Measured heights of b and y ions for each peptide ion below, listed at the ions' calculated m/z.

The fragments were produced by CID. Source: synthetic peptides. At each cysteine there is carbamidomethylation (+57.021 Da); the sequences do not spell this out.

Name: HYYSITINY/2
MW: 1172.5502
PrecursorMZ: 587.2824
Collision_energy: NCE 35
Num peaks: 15
182.081 22 y1
296.124 24 y2
383.182 2 b6^2
409.208 6 y3
439.724 32 b7^2
464.193 3 b3
496.745 100 b8^2
510.256 23 y4
551.225 10 b4
623.340 1 y5
664.309 21 b5
765.357 23 b6
873.435 2 y7
878.441 41 b7
992.484 47 b8

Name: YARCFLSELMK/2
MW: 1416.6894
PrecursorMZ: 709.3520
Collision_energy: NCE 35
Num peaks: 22
278.153 22 y2
391.209 29 b3
406.200 2 b6^2
449.716 1 b7^2
514.237 23 b8^2
520.280 8 y4
551.240 5 b4
570.779 17 b9^2
592.302 6 y9^2
607.312 23 y5
627.820 8 y10^2
636.299 8 b10^2
698.308 6 b5
720.396 7 y6
811.392 32 b6
867.464 5 y7
898.424 13 b7
1027.467 100 b8
1140.551 87 b9
1183.596 2 y9
1254.633 2 y10
1271.591 78 b10

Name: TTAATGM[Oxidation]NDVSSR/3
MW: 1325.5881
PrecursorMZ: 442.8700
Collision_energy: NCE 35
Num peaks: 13
203.103 4 b2
282.143 100 y5^2
339.164 7 y6^2
345.177 2 b4
349.183 31 y3
412.682 2 y7^2
448.251 20 y4
491.717 4 y9^2
527.235 2 y10^2
562.754 7 y11^2
563.278 31 y5
677.321 9 y6
764.324 22 b8

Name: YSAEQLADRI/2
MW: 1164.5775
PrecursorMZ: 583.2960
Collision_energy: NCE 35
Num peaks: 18
251.103 9 b2
288.203 13 y2
322.140 2 b3
403.230 23 y3
451.182 14 b4
458.248 6 y8^2
474.267 52 y4
501.764 2 y9^2
517.749 100 b9^2
587.351 29 y5
692.325 16 b6
715.410 33 y6
763.362 11 b7
844.452 19 y7
878.389 7 b8
915.489 37 y8
1002.521 8 y9
1034.490 5 b9

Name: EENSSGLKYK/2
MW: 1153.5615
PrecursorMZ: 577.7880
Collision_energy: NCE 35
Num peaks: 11
310.176 67 y2
438.271 33 y3
448.745 100 y8^2
504.735 33 b9^2
513.267 50 y9^2
551.355 50 y4
608.377 67 y5
695.409 67 y6
782.441 50 y7
896.484 83 y8
1008.463 33 b9

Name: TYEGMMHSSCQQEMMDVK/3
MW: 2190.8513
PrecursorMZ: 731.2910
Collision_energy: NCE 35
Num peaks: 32
246.181 2 y2
265.118 6 b2
361.208 2 y3
394.161 2 b3
440.699 1 y7^2
451.182 1 b4
492.249 2 y4
504.728 2 y8^2
584.743 4 y9^2
623.289 7 y5
628.259 1 y10^2
656.741 2 b11^2
671.775 2 y11^2
713.263 23 b6
720.771 3 b12^2
740.305 2 y12^2
752.332 5 y6
785.292 5 b13^2
805.825 4 y13^2
850.322 3 b7
871.345 2 y14^2
880.390 4 y7
899.856 32 y15^2
916.332 2 b15^2
964.377 100 y16^2
973.846 6 b16^2
1008.449 2 y8
1023.380 5 b17^2
1024.386 2 b9
1045.909 5 y17^2
1168.479 1 y9
1184.417 1 b10

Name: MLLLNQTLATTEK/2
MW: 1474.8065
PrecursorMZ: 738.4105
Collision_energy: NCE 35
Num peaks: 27
245.132 16 b2
276.155 3 y2
358.216 35 b3
377.203 16 y3
446.243 1 y8^2
471.300 12 b4
478.251 35 y4
503.264 6 y9^2
549.288 38 y5
559.806 13 y10^2
585.343 7 b5
616.348 44 y11^2
662.372 26 y6
672.890 8 y12^2
713.401 33 b6
763.420 50 y7
814.449 13 b7
891.478 29 y8
927.533 16 b8
998.570 13 b9
1005.521 100 y9
1099.618 10 b10
1118.605 59 y10
1200.666 6 b11
1231.689 36 y11
1329.708 6 b12
1344.773 1 y12

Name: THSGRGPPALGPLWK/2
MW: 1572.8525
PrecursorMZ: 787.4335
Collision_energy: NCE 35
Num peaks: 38
239.114 8 b2
326.146 4 b3
333.192 21 y2
347.175 2 b7^2
383.167 4 b4
395.701 2 b8^2
431.220 5 b9^2
441.266 6 y8^2
446.276 5 y3
487.762 7 b10^2
489.792 3 y9^2
516.273 17 b11^2
518.303 3 y10^2
539.268 20 b5
543.329 24 y4
564.799 19 b12^2
596.290 15 b6
600.350 42 y5
621.341 77 b13^2
624.864 4 y12^2
668.380 35 y13^2
693.343 14 b7
713.434 32 y6
714.381 100 b14^2
736.910 8 y14^2
790.395 1 b8
861.433 32 b9
881.524 5 y8
974.517 75 b10
978.577 15 y9
1031.538 45 b11
1035.599 19 y10
1128.591 3 b12
1191.700 3 y11
1241.675 41 b13
1248.721 8 y12
1335.753 20 y13
1427.754 5 b14

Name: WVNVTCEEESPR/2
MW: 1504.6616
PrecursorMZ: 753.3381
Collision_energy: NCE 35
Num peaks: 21
272.172 8 y2
286.155 15 b2
359.204 17 y3
400.198 22 b3
488.246 8 y4
499.266 21 b4
600.314 11 b5
610.764 12 y10^2
617.289 11 y5
660.298 2 y11^2
746.332 10 y6
889.387 4 b7
906.362 35 y7
1007.410 100 y8
1018.430 6 b8
1106.478 17 y9
1147.472 15 b9
1220.521 76 y10
1234.505 7 b10
1319.590 2 y11
1331.557 2 b11

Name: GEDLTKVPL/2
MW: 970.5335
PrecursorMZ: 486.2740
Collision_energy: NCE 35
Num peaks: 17
187.071 3 b2
229.155 79 y2
302.098 5 b3
328.223 4 y3
372.200 3 b7^2
393.242 4 y7^2
415.182 5 b4
420.727 43 b8^2
456.318 9 y4
457.763 20 y8^2
516.230 3 b5
557.366 10 y5
644.325 6 b6
670.450 2 y6
743.393 100 b7
785.477 5 y7
840.446 23 b8